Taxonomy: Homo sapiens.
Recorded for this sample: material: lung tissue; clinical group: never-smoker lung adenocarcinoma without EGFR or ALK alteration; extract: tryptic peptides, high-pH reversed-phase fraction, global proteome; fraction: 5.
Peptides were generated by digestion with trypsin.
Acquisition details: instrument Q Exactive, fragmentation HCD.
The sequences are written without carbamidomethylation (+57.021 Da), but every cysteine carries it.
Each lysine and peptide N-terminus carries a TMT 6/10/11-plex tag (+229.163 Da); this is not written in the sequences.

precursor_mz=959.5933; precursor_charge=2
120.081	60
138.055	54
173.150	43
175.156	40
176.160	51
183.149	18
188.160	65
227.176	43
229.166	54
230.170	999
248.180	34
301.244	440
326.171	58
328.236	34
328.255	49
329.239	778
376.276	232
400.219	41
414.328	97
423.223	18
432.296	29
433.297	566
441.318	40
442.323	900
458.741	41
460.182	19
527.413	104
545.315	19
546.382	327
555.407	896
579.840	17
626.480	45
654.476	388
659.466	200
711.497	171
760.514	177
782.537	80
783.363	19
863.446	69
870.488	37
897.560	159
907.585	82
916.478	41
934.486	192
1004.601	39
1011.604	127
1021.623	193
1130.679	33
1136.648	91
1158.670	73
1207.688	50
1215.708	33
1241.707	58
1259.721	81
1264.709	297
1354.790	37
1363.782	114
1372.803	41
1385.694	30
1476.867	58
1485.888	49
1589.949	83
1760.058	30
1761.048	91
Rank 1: VLLVGADNFTLLGK
Assignment confidence: firm, 99%
Monoisotopic mass: 1917.1705 Da
Intensity explained: 87%
Backbone bonds with an ion: 13 of 13
Protein: Large ribosomal subunit protein bL21m (MRPL21, Q7Z2W9)
Neutral mass: 1917.172 Da
Assignments:
120.081  imm(F)
227.176  int(LL)
230.170  cleaved tag
301.244  a1
329.239  b1
376.276  y1
414.328  a2
433.297  y2
442.323  b2
527.413  a3
546.382  y3
555.407  b3
626.480  a4
654.476  b4
659.466  y4
711.497  b5
760.514  y5
782.537  b6
897.560  b7
907.585  y6
1004.601  y7-NH3
1011.604  b8
1021.623  y7
1130.679  a9
1136.648  y8
1158.670  b9
1207.688  y9
1241.707  b10-H2O
1259.721  b10
1264.709  y10
1354.790  b11-H2O
1363.782  y11
1372.803  b11
1476.867  y12
1485.888  b12
1589.949  y13